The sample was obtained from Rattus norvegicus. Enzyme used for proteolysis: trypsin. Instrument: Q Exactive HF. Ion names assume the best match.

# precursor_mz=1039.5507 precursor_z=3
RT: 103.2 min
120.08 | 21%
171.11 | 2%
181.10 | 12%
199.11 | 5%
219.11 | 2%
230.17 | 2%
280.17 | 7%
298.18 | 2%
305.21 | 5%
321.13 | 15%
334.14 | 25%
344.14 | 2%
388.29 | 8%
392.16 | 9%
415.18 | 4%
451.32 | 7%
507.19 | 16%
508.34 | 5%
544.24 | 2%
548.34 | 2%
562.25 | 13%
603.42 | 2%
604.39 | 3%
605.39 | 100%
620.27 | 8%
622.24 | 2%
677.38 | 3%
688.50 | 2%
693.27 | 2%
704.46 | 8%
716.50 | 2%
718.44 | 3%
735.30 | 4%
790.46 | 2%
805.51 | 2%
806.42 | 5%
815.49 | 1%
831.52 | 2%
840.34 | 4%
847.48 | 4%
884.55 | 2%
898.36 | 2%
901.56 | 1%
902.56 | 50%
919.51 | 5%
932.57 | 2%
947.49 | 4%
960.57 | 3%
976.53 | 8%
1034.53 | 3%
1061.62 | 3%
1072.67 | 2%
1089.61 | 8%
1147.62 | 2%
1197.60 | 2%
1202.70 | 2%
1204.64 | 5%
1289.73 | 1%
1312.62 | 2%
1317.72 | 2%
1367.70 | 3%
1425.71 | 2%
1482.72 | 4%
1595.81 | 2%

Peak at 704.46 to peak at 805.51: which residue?
The match is threonine (T): gap 101.05, residue mass 101.05.

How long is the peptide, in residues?
The peptide is 22 residues long.

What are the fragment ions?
[(451.32, "y1"), (508.34, "y2"), (605.39, "y3"), (704.46, "y4"), (805.51, "y5"), (902.56, "y6"), (1072.67, "y8"), (321.13, "b2"), (392.16, "b3"), (507.19, "b4"), (620.27, "b5"), (735.30, "b6"), (898.36, "b7"), (884.55, "y6-H2O"), (171.11, "int. LG"), (181.10, "int. PT-H2O"), (199.11, "int. PT"), (219.11, "int. FA"), (280.17, "int. PTV-H2O"), (298.18, "int. PTV"), (334.14, "int. FAD"), (344.14, "int. DLD"), (415.18, "int. ADLD"), (548.34, "int. DK(tmtpro)"), (603.42, "int. K(tmtpro)LG"), (677.38, "int. EDK(tmtpro)"), (716.50, "int. K(tmtpro)LGI"), (718.44, "int. DK(tmtpro)LG"), (790.46, "int. EDK(tmtpro)L"), (806.42, "int. EEDK(tmtpro)"), (120.08, "imm F"), (305.21, "whole tag")]

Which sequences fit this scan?
(ac)-MFADLDYDIEEDK(tmtpro)LGIPTVPGK(tmtpro) (0.99)

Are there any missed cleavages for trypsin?
Uncut after K13; total 1.

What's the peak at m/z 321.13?
Ion: b2. m/z: 321.13. Corresponds to the first 2 residues (MF), charge 1+.